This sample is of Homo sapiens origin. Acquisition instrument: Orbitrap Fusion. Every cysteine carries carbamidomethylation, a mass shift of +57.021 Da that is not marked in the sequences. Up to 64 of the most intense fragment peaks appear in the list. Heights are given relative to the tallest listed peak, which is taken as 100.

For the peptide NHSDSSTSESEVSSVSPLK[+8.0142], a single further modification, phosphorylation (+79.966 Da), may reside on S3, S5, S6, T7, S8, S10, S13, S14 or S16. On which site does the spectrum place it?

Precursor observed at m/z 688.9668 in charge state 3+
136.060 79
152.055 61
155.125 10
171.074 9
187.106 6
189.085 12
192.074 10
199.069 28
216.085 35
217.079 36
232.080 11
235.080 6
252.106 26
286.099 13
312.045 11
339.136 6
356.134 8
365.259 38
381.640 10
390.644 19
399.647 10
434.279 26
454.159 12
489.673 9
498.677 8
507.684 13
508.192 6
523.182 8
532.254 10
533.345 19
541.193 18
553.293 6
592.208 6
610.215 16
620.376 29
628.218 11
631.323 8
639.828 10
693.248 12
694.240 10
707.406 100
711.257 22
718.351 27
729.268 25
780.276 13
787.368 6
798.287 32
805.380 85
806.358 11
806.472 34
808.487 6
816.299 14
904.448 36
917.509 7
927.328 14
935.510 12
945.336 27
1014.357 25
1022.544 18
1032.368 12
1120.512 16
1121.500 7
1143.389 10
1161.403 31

When tested against y4 at 532.254 and y5 at 631.323, the placement at S16 holds and the placement at S14 does not. With the modification on S16 there is a fit to y4 at 532.254, y5 at 631.323 and y6 at 718.351; with it on S13 there is not. The modification must be on S16, not on S10, to fit y7 at 805.380, y8 at 904.448 and b11 at 1161.403. It sits on S16: NHSDSSTSESEVSSVS[+79.9663]PLK[+8.0142].

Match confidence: 98%
Identified fragments: y1 155.125; int ST-H2O 171.074; int VS 187.106; int ST 189.085; int SE-H2O 199.069; int SE 217.079; b2-NH3 235.080; b2 252.106; b3 339.136; b7-H2O²⁺ 356.134; y3 365.259; b8-H2O²⁺ 399.647; y4-H3PO4 434.279; b4 454.159; b10-H2O²⁺ 507.684; b10-H2O²⁺ M+1 508.192; b5-H2O 523.182; y4 532.254; y5-H3PO4 533.345; b5 541.193; b6-H2O 610.215; y6-H3PO4 620.376; b6 628.218; y5 631.323; y7-H3PO4 707.406; b7-H2O 711.257; y6 718.351; b7 729.268; y7-H2O 787.368; b8-H2O 798.287; y7 805.380; y15²⁺ 806.358; y8-H3PO4 806.472; b8 816.299; y8 904.448; b9-H2O 927.328; y9-H3PO4 935.510; b9 945.336; b10-H2O 1014.357; y10-H3PO4 1022.544; b10 1032.368; y10 1120.512; y10 M+1 1121.500; b11-H2O 1143.389; b11 1161.403